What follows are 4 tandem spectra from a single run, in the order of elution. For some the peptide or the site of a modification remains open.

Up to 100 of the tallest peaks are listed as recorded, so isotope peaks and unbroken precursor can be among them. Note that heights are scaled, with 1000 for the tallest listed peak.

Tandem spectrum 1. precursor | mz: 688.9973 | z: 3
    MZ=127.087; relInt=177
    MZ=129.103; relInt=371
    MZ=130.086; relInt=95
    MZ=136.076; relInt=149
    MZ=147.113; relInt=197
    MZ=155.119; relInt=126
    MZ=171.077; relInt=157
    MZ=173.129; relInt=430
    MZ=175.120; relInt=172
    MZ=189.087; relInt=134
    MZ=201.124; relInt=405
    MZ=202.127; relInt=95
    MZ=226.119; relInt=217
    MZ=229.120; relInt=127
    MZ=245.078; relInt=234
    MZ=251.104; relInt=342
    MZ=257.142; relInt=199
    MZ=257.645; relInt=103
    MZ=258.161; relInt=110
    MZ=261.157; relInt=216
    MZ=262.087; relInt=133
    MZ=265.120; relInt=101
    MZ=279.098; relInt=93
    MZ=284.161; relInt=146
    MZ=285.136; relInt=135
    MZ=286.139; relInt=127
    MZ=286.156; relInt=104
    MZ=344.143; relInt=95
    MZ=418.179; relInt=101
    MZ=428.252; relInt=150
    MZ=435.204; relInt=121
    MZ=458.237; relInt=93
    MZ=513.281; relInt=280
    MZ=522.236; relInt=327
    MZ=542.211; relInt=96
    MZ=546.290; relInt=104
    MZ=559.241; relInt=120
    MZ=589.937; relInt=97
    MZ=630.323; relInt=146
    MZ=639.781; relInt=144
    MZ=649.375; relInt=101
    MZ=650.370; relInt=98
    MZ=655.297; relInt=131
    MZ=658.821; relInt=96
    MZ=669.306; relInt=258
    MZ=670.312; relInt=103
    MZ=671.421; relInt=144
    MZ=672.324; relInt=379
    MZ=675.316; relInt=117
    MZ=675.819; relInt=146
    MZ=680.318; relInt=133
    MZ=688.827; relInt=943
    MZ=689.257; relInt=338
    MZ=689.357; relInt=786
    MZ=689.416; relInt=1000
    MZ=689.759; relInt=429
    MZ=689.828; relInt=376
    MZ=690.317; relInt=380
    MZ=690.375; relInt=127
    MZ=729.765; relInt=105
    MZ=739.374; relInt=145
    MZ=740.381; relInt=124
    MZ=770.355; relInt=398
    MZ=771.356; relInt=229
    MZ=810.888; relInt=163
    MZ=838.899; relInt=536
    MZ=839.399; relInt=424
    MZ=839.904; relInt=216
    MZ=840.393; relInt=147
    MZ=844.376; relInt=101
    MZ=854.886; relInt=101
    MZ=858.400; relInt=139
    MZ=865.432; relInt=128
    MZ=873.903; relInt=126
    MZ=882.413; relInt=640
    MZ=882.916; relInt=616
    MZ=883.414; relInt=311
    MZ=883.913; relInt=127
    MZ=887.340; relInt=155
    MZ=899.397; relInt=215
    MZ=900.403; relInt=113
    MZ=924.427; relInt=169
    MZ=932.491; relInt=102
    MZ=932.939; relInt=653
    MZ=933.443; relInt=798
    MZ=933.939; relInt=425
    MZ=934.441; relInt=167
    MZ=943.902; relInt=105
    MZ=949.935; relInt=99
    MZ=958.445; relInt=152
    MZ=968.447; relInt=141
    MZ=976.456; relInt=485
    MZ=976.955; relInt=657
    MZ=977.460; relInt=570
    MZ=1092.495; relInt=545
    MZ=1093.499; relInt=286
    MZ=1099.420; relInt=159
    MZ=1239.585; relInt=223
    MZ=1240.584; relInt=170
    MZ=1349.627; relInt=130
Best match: LSTSGNRPPANAETFSC[Propionamide]NK (prob. 90%)
Modified residues: propionamide on C17
Chemical formula: C85H137N27O31S
Matched intensity: 46%
Source protein: Structural maintenance of chromosomes flexible hinge domain-containing protein 1 (SMCHD1, A6NHR9)
Position in protein: 1417-1435
Peak labels:
933.443	y17++ 13C
976.955	y18++ 13C
932.939	y17++
882.413	y16++
882.916	y16++ 13C
977.460	y18++ 13C2
838.899	y15++
976.456	y18++
173.129	a2
933.939	y17++ 13C2
839.399	y15++ 13C
201.124	b2
770.355	y6
129.103	y1-H2O
522.236	y4
883.414	y16++ 13C2
669.306	y5
771.356	y6 13C
261.157	y2
839.904	y15++ 13C2
899.397	y7
147.113	y1
924.427	y17-NH3++
934.441	y17++ 13C3
675.819	y12++ 13C
284.161	b3-H2O
1349.627	y12
883.913	y16++ 13C3
873.903	y16-NH3++
435.204	y3
675.316	y12++
900.403	y7 13C
670.312	y5 13C
418.179	y3-NH3
202.127	b2 13C
130.086	y1-NH3

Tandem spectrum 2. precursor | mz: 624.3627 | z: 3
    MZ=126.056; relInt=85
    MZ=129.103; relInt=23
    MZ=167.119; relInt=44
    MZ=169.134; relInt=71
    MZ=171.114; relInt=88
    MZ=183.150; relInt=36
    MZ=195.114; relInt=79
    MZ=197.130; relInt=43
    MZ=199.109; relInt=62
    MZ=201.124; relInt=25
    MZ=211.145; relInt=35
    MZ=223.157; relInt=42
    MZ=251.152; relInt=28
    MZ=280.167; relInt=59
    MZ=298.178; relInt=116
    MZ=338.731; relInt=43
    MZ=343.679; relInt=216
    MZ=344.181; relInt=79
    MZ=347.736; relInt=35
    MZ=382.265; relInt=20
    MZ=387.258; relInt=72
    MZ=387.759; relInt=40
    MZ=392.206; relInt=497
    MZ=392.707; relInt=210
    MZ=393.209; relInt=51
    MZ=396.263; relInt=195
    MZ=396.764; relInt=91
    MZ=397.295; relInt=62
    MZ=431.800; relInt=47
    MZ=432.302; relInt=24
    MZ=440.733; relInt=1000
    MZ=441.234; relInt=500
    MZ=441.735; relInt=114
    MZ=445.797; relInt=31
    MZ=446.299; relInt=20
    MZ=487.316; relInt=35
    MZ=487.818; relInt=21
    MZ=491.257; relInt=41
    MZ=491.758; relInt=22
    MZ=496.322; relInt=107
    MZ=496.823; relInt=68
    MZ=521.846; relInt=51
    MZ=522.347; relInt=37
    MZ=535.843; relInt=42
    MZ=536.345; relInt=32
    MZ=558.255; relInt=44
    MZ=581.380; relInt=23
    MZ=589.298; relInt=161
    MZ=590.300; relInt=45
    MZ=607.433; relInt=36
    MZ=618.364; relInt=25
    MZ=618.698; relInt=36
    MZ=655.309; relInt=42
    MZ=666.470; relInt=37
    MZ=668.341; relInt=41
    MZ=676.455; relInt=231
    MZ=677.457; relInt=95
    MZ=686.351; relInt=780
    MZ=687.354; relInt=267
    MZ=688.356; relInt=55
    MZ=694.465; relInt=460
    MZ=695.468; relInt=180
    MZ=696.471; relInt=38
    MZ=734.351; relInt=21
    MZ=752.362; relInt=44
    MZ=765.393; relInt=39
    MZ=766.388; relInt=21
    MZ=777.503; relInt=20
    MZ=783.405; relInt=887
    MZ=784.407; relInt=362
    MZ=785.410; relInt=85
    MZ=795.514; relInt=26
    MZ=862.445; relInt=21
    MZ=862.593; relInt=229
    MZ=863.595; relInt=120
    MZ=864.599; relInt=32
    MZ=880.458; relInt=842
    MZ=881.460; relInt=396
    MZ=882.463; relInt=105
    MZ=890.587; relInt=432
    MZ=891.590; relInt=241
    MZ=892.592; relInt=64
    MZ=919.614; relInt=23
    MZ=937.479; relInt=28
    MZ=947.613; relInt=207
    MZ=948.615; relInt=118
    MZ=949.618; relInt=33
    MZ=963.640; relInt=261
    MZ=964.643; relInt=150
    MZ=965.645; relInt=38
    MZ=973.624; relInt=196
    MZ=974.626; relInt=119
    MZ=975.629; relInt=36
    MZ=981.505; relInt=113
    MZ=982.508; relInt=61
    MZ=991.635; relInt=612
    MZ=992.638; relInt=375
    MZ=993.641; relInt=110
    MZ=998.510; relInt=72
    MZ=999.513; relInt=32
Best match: LLR[Methyl]PLSPVTPPPPNSGSK (prob. 90%)
Modified residues: methylation on R3
Chemical formula: C85H143N23O24
Matched intensity: 92%
Source protein: Histone-lysine N-methyltransferase SETD5 (SETD5, Q9C0A6)
Position in protein: 847-864
Peak labels:
440.733	y9++
783.405	y8
880.458	y9
686.351	y7
991.635	b9
441.234	y9++ 13C
392.206	y8++
694.465	b6
890.587	b8
881.460	y9 13C
992.638	b9 13C
784.407	y8 13C
687.354	y7 13C
963.640	a9
891.590	b8 13C
676.455	b6-H2O
862.593	a8
343.679	y7++
392.707	y8++ 13C
973.624	b9-H2O
396.263	b7++
695.468	b6 13C
589.298	y6
964.643	a9 13C
863.595	a8 13C
974.626	b9-H2O 13C
298.178	int(PLS)
441.735	y9++ 13C2
981.505	y10
993.641	b9 13C2
496.322	b9++
882.463	y9 13C2
677.457	b6-H2O 13C
396.764	b7++ 13C
171.114	int(TP-CO)
785.410	y8 13C2
344.181	y7++ 13C
195.114	int(PP)
387.258	b7-H2O++
169.134	int(PV-CO)
496.823	b9++ 13C
892.592	b8 13C2
199.109	int(TP)
397.295	b3
982.508	y10 13C
280.167	int(PLS-H2O)
688.356	y7 13C2
393.209	y8++ 13C2
590.300	int(PPPPNS)
167.119	int(PP-CO)
197.130	int(PV)
338.731	b6-H2O++
535.843	b10-H2O++
491.257	y10++
668.341	y7-H2O
387.759	b7-H2O++ 13C
765.393	y8-H2O
965.645	a9 13C2
696.471	b6 13C2
666.470	a6
975.629	b9-H2O 13C2
618.698	prec-H2O+++ 13C
183.150	int(PL-CO)
607.433	b5
211.145	int(PL)
487.316	b9-H2O++
347.736	b6++
536.345	b10-H2O++ 13C
864.599	a8 13C2
445.797	b8++
618.364	prec-H2O+++
201.124	int(LS)
129.103	y1-H2O
491.758	y10++ 13C
862.445	y9-H2O
487.818	b9-H2O++ 13C
446.299	b8++ 13C

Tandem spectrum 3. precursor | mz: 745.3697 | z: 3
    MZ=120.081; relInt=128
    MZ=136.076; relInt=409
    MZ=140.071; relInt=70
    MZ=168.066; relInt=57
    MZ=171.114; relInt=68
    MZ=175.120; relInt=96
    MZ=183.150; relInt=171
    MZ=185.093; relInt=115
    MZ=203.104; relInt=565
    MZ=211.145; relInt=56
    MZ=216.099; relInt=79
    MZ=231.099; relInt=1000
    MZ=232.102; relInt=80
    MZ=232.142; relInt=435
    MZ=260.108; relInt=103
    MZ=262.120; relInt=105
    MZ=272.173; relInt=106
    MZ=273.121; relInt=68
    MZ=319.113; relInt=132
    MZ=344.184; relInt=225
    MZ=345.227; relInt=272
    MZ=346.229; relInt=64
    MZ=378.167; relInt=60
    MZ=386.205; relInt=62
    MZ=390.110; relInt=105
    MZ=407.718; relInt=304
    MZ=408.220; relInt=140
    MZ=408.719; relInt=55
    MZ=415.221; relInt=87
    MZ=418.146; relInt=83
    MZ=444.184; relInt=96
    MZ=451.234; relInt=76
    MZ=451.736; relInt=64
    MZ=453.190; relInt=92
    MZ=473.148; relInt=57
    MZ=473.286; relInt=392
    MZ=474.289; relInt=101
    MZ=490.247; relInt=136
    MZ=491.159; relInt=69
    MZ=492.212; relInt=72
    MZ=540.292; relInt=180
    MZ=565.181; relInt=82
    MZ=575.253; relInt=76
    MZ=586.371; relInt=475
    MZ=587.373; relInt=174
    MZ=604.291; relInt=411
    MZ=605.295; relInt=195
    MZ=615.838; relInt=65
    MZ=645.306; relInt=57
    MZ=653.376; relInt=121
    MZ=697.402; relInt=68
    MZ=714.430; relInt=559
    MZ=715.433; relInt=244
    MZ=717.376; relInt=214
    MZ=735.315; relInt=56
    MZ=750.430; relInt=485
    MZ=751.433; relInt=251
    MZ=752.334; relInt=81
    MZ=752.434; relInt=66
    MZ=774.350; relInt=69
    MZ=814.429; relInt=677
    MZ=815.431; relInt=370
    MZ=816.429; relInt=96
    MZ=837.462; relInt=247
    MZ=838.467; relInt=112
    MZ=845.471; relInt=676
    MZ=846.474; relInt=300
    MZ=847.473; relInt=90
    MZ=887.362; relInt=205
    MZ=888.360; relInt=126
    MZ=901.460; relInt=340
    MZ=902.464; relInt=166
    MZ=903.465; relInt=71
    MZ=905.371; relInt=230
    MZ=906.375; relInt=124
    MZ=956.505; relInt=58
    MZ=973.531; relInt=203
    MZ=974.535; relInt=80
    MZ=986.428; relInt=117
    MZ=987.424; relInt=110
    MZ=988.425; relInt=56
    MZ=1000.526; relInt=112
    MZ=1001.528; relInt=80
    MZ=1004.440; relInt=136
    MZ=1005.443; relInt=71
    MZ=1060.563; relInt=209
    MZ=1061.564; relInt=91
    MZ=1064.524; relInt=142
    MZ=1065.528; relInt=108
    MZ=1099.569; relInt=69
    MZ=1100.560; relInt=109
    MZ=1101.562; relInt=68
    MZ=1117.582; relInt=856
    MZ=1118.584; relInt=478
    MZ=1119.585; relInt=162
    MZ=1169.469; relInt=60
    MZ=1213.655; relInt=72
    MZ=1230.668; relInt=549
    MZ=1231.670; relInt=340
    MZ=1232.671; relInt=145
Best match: TELAC[Carbamidomethyl]N[Deamidated]NTVIGSQMQLQLGR (prob. 55%) / TELAC[Carbamidomethyl]NN[Deamidated]TVIGSQMQLQLGR (prob. 45%)
Same sequence; the site is what is uncertain.
Source protein: Histone-lysine N-methyltransferase SETD5 (SETD5, Q9C0A6)
Position in protein: 256-275
Peak labels for the first candidate:
231.099	b2
1117.582	y10
845.471	y7
203.104	a2
714.430	y6
1230.668	y11
1118.584	y10 13C
586.371	y5
232.142	y2
473.286	y4
1231.670	y11 13C
846.474	y7 13C
345.227	y3
715.433	y6 13C
905.371	b8
344.184	b3
1060.563	y9
887.362	b8-H2O
973.531	y8
587.373	y5 13C
1119.585	y10 13C2
1232.671	y11 13C2
1004.440	b9
888.360	b8-H2O 13C
906.375	b8 13C
986.428	b9-H2O
987.424	b9-H2O 13C
1100.560	y10-NH3
390.110	int(C[Carbamidomethyl]N[Deamidated]N)
260.108	int(QM)
474.289	y4 13C
175.120	y1
1061.564	y9 13C
847.473	y7 13C2
415.221	b4
974.535	y8 13C
232.102	b2 13C
216.099	int(NT)
575.253	b5
1005.443	b9 13C
1099.569	y10-H2O
491.159	int(C[Carbamidomethyl]N[Deamidated]NT)
171.114	int(IG)
697.402	y6-NH3
273.121	int(GSQ)
1101.562	y10-NH3 13C
615.838	y11++
346.229	y3 13C
386.205	int(IGSQ)
956.505	y8-NH3
988.425	b9-H2O 13C2

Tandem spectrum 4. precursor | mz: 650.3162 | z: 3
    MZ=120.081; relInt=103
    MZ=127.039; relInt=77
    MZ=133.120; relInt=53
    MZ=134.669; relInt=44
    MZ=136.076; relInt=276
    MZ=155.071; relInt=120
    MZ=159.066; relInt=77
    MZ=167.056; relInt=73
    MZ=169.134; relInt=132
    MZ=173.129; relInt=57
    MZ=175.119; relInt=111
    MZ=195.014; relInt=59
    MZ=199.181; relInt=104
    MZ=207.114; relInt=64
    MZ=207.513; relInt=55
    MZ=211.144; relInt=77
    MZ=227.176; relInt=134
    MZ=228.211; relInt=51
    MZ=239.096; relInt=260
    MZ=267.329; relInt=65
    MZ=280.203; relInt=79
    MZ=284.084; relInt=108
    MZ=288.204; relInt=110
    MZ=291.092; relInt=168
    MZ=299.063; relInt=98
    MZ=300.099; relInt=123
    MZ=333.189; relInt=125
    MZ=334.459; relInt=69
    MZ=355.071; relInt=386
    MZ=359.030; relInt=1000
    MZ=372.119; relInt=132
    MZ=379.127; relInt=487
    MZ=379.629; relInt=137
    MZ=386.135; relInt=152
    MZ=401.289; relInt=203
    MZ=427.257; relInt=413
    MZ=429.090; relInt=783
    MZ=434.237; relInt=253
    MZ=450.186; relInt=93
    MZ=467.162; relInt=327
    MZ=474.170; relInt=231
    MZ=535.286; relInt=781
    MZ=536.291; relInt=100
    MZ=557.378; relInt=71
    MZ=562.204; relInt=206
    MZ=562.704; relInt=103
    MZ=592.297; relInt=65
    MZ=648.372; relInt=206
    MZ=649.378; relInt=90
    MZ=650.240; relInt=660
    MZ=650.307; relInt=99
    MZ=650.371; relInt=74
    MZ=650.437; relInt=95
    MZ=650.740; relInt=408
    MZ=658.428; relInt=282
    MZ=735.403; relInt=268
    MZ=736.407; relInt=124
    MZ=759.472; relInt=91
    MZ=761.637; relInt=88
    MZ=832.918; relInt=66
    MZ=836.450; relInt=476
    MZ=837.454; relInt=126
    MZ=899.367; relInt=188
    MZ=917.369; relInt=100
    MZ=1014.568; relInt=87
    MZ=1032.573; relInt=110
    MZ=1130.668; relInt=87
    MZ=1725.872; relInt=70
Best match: N[Deamidated]GYSLM[Oxidation]FSPVTSLTTASR (prob. 90%)
Modified residues: deamidation on N1 and oxidation on M6
Chemical formula: C84H133N21O30S
Matched intensity: 28%
Source protein: Histone-lysine N-methyltransferase SETD5 (SETD5, Q9C0A6)
Position in protein: 883-900
Peak labels:
535.286	y5
836.450	y8
136.076	immonium Y
735.403	y7
434.237	y4
648.372	y6
899.367	b8-H2O
837.454	y8 13C
333.189	y3
736.407	y7 13C
175.119	y1
1032.573	y10
120.081	immonium F
917.369	b8
536.291	y5 13C
649.378	y6 13C
1014.568	y10-H2O

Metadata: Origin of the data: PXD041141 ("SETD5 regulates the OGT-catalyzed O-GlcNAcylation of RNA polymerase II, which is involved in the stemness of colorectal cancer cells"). The biological material was derived from Homo sapiens. The study asks how SETD5 drives stemness of colorectal cancer cells and whether it mediates OGT-catalyzed O-GlcNAcylation of RNA polymerase II. For mass spectrometry, Flag-tagged SETD5 was expressed in HEK293T cells together with OGT under OGA inhibitor (Thiamet-G) treatment, immunoprecipitated, and gel-digested to map its O-GlcNAcylation sites. Sample conditions: strain: HEK293T; material: cells, anti-FLAG immunoprecipitate (SETD5 gel band); genotype: Flag-SETD5 and OGT overexpression; treatment: Thiamet-G (OGA inhibitor); extract: anti-FLAG immunoprecipitation, in-gel tryptic digest. Protease for the digest: trypsin. Fragment spectra were generated by HCD and measured on Orbitrap Fusion Lumos.